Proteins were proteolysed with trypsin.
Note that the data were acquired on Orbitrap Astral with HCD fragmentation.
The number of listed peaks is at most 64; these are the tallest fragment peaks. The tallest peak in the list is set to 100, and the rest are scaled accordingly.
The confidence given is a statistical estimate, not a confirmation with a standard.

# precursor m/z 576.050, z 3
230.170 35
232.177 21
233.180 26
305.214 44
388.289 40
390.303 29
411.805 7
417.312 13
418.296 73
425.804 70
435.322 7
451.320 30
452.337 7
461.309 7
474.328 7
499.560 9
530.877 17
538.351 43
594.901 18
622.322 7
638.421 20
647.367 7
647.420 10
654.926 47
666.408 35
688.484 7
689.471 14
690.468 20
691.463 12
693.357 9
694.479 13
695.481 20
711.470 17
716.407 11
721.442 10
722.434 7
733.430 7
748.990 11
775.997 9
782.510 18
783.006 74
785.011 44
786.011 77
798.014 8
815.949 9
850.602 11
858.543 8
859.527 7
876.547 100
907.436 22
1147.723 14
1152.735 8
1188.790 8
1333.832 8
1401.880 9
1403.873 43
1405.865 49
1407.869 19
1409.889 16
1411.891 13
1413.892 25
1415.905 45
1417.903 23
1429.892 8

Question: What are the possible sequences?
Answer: (tmtpro)-IK(tmtpro)PLQSK(tmtpro)
Confidence: confident

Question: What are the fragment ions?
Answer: 451.320 y1 | 538.351 y2 | 666.408 y3 | 876.547 y5 | 654.926 y6(2+) | 418.296 b1 | 850.602 b2 | 425.804 b2(2+) | 474.328 b3(2+) | 530.877 b4(2+) | 1188.790 b5 | 594.901 b5(2+) | 638.421 b6(2+) | 858.543 y5-18 | 859.527 y5-17 | 390.303 a1 | 305.214 tag ion

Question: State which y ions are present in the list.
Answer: y1, y2, y3, y5 and y6.